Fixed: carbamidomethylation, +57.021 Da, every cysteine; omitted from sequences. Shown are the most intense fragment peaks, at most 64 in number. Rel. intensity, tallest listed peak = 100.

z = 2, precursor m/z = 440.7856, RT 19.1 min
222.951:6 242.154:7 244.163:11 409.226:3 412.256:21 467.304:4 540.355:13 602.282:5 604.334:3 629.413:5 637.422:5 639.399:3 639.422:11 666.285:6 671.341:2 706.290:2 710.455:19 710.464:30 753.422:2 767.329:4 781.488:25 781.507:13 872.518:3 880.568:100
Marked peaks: [(244.163, "y2"), (412.256, "y4"), (540.355, "y5"), (639.422, "y6"), (710.455, "y7"), (781.488, "y8"), (242.154, "b3"), (880.568, "p")]
Putative peptide: VAAVKPAPK [0.99]
Precursor error: +2.8 ppm
Bonds covered: 6 of 8
Protein match: DNA topoisomerase 2 (top2a.L, Q6INT0)
Position in protein: 1445-1453
Measured neutral mass: 879.557 Da

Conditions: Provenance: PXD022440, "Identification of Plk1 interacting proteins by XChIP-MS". Sample source (organism): Xenopus laevis. Sample details: material: chromatin immunoprecipitate from sperm nuclei replicated in egg extract; extract: formaldehyde cross-linked chromatin immunoprecipitation, in-gel tryptic digest. Digestion enzyme: trypsin. Acquisition was done on TripleTOF 4600.